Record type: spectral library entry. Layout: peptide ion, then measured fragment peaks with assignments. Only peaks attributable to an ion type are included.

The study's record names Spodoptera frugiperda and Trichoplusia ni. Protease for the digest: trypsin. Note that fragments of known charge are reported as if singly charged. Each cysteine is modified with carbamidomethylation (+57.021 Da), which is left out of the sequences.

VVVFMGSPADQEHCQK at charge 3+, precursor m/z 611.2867
120.081	34	immonium F
129.102	5	y1-H2O
130.086	3	y1-NH3
141.102	5	internal-PA-CO
145.061	3	internal-GS
147.113	5	y1
169.097	4	internal-PA
171.149	89	a2
189.069	5	internal-MG
199.144	77	b2
219.149	30	internal-VF-CO
247.144	21	internal-VF
251.121	24	internal-FM-CO
258.144	4	y2-NH3
275.171	3	y2
276.101	6	internal-MGS
279.116	13	internal-FM
284.124	9	internal-PAD
298.097	3	internal-HC
298.212	13	b3
336.137	6	internal-FMG
346.213	4	internal-VVF
378.186	2	internal-VFM
412.183	2	internal-PADQ
418.175	2	y3-NH3
423.170	2	internal-FMGS
435.202	14	y3
541.223	3	internal-PADQE
547.738	3	y9-H2O^2
572.261	16	y4
678.283	6	internal-PADQEH
683.290	2	y5-H2O
701.303	7	y5
812.335	7	y6-NH3
829.361	10	y6
927.361	2	y7-NH3
944.388	18	y7
998.399	2	y8-NH3
1015.426	15	y8
1095.457	11	y9-NH3
1112.478	100	y9
1181.497	6	y10-H2O
1199.510	13	y10
1238.517	11	y11-H2O
1256.531	27	y11
1387.573	15	y12
1534.638	5	y13
ID confidence: 0.99

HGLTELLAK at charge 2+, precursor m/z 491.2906
110.072	100	immonium H
129.102	80	y1-H2O
130.086	38	y1-NH3
147.113	51	y1
167.094	5	a2
195.088	19	b2
200.140	7	y2-H2O
201.124	15	y2-NH3
218.150	24	y2
290.162	7	b3-H2O
308.172	7	b3
331.233	7	y3
344.182	6	internal-LTE
391.210	6	b4-H2O
538.261	21	b5
623.352	9	a6
633.335	5	b6-H2O
651.345	30	b6
764.428	9	b7
844.514	7	y8
ID confidence: 0.99

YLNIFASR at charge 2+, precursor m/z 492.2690
112.087	1	immonium R-NH3
120.081	11	immonium F
136.076	100	immonium Y
158.092	4	y1-NH3
175.119	15	y1
200.139	11	internal-LN-CO
219.111	1	internal-FA
228.134	10	internal-LN
233.165	2	internal-IF-CO
245.124	6	y2-NH3
249.160	49	a2
261.160	2	internal-IF
262.152	3	y2
277.155	14	b2
316.162	3	y3-NH3
333.188	8	y3
375.203	5	internal-NIF
391.197	7	b3
463.230	4	y4-NH3
480.257	30	y4
593.340	15	y5
689.375	2	y6-H2O
690.356	10	y6-NH3
707.383	61	y6
803.443	3	y7-NH3
820.468	11	y7
ID confidence: 0.99

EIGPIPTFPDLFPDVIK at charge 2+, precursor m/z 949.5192
120.081	17	immonium F
127.087	23	internal-GP-CO
129.102	8	y1-H2O
130.086	6	y1-NH3
147.113	16	y1
155.082	62	internal-GP
171.113	9	internal-IG
181.097	28	internal-PT-H2O
183.149	69	internal-PI-CO
199.108	18	internal-PT
211.144	16	internal-PI
213.087	15	internal-PD
215.139	19	a2
225.123	9	b2-H2O
243.134	5	b2
260.197	11	y2
268.166	21	internal-IGP
312.155	24	internal-PDV
326.170	13	internal-PDL
328.166	25	internal-PTF-H2O
346.176	11	internal-PTF
359.266	11	y3
360.155	6	internal-FPD
379.197	12	b4-H2O
425.241	11	internal-PDVI
473.239	17	internal-FPDL
492.283	6	b5-H2O
558.255	8	internal-PTFPD
571.346	84	y5
671.340	9	internal-PTFPDL
718.413	21	y6
831.501	21	y7
946.523	6	y8
1043.578	87	y9
1190.648	32	y10
1291.699	12	y11
1388.746	100	y12
ID confidence: 0.99

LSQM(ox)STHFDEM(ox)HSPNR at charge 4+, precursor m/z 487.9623
110.072	100	immonium H
120.081	10	immonium F
173.129	26	a2
175.119	31	y1
201.124	12	b2
212.103	4	internal-PN
216.098	28	internal-SQ
221.104	5	internal-TH-H2O
239.114	6	internal-TH
257.142	5	internal-HF-CO
285.135	5	internal-HF
369.188	5	y3-NH3
386.215	56	y3
456.224	6	y4-NH3
473.248	52	y4
592.295	11	y5-H2O
610.307	30	y5
693.344	12	y6-CH4SO
757.339	7	y6
822.387	10	y7-CH4SO
886.380	6	y7
937.411	12	y8-CH4SO
1001.417	5	y8
1084.481	25	y9-CH4SO
1148.479	14	y9
1221.542	18	y10-CH4SO
1285.542	12	y10
1322.587	5	y11-CH4SO
1409.618	10	y12-CH4SO
1455.610	5	y12-H2O
1473.626	9	y12
1556.656	16	y13-CH4SO
1620.654	5	y13
ID confidence: 0.99